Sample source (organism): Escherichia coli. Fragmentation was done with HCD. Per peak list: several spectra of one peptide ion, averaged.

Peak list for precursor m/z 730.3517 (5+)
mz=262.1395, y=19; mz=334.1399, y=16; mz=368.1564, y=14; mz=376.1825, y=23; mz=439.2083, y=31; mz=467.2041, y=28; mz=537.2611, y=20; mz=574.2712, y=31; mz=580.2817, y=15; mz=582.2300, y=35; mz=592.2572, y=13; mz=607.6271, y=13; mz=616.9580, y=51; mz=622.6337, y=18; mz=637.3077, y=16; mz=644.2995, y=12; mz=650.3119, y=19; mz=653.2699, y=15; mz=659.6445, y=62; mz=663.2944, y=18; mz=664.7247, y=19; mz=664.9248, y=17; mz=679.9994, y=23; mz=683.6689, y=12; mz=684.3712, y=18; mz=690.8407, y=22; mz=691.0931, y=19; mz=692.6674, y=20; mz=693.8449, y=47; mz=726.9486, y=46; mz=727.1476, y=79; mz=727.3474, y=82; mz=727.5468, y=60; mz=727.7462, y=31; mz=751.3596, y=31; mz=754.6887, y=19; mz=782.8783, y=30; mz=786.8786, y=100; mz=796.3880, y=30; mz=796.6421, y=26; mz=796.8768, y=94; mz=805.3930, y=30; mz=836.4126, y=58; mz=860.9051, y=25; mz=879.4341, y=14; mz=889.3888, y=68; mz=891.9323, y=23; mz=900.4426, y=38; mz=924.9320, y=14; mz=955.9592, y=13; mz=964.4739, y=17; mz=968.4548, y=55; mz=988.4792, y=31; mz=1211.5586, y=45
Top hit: Q[Gln->pyro-Glu]AFHDASFMLRPAHQQQVADILRDPEASENDK
Assignment confidence: very high
Close rivals: -
PTMs: cyclisation to pyroglutamate on Q1; Chemical formula: C157H239N47O52S; Calculated mass: 3646.7223 Da; Matched intensity: 69%; Cleavages seen: 17 of 31; Protein: Fumarate hydratase class I, aerobic (fumA, P0AC33); Species: Escherichia coli; Residues whose order the peaks leave open: Q1-H4, S7-R11, P12-H14, L22-D24, P25-E26, S28-E29, D31-K32
Interpreted peaks: 262.1395 (y2) | 376.1825 (y3) | 439.2083 (a4) | 467.2041 (b4) | 574.2712 (b15(3+)) | 582.2300 (b5) | 592.2572 (y5) | 616.9580 (b16(3+)) | 637.3077 (y11(2+)) | 644.2995 (b11(2+)) | 653.2699 (b6) | 659.6445 (b17(3+)) | 663.2944 (y6) | 692.6674 (b18(3+)) | 693.8449 (y12(2+)) | 726.9486 (precursor-17(5+)) | 727.1476 (precursor-17(5+) iso1) | 727.3474 (precursor-17(5+) iso2) | 727.5468 (precursor-17(5+) iso3) | 751.3596 (y13(2+)) | 754.6887 (b20(3+)) | 786.8786 (y14(2+)) | 796.8768 (b14(2+)) | 836.4126 (y15(2+)) | 860.9051 (b15(2+)) | 889.3888 (y8) | 891.9323 (y16-17(2+)) | 900.4426 (y16(2+)) | 924.9320 (b16(2+)) | 955.9592 (y17-17(2+)) | 964.4739 (y17(2+))